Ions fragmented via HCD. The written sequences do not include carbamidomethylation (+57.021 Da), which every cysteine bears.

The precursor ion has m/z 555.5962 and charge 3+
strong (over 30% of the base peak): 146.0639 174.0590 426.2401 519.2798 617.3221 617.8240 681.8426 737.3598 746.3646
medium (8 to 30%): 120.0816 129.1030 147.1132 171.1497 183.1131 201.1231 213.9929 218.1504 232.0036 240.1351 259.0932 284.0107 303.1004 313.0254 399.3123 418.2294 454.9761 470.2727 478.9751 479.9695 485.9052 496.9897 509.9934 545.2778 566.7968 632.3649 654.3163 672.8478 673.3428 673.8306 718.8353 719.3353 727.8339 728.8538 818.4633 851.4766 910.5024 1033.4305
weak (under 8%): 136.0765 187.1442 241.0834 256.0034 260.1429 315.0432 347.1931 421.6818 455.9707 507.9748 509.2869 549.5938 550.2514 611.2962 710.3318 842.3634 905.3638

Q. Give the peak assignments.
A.
  147.1132 y1
  218.1504 y2
  347.1931 y3
  418.2294 y4
  519.2798 y5
  260.1429 y5^2
  632.3649 y6
  509.2869 y9^2
  566.7968 y10^2
  617.3221 y11^2
  681.8426 y12^2
  746.3646 y13^2
  174.0590 b1
  303.1004 b2
  905.3638 b7
  129.1030 y1-H2O
  201.1231 y2-NH3
  737.3598 y13-H2O^2
  146.0639 a1
  549.5938 prec-H2O^3
  241.0834 int EE-H2O
  259.0932 int EE
  617.8240 y11^2+i

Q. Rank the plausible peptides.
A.
* [Acetyl]-MEETDKEQLTAEAK (99%)

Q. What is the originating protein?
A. TNFAIP3-interacting protein 1 (TNIP1, Q15025), residues 376 to 389.

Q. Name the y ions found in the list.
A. y1, y2, y3, y4, y5, y6, y9, y10, y11, y12 and y13.